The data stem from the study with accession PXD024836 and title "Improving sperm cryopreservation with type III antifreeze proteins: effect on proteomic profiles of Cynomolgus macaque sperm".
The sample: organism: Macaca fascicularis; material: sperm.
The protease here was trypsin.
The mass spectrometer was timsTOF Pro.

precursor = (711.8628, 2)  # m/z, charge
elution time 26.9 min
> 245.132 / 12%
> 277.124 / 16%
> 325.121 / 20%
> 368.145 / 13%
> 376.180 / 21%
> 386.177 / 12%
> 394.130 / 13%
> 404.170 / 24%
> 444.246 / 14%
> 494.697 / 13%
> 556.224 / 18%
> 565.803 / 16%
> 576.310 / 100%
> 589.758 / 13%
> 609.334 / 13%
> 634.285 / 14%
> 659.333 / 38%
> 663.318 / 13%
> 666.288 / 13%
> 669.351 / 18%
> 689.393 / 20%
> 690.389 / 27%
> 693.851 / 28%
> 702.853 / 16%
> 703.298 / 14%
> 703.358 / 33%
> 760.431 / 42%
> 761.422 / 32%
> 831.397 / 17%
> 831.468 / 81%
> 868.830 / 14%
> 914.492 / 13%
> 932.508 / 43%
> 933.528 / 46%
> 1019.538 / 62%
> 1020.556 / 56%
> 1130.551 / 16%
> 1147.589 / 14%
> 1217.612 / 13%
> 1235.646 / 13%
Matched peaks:
376.180	a4
404.170	b4
565.803	y11-NH3(2+)
576.310	y5
659.333	y13-H2O(2+)
689.393	y6
702.853	parent-H2O(2+)
703.358	parent-NH3(2+)
760.431	y7
831.468	y8
914.492	y9-H2O
932.508	y9
1019.538	y10
1130.551	y11-NH3
1147.589	y11
1217.612	y12-NH3
Call: STSQSTAALGC[Carbamidomethyl]LVK (confidence 0.90)
Calculated mass: 1421.7184 Da
Precursor mass error: -5.2 ppm
Intensity explained: 54%
Cleavages seen: 7 of 13
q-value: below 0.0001
Observed mass: 1421.711 Da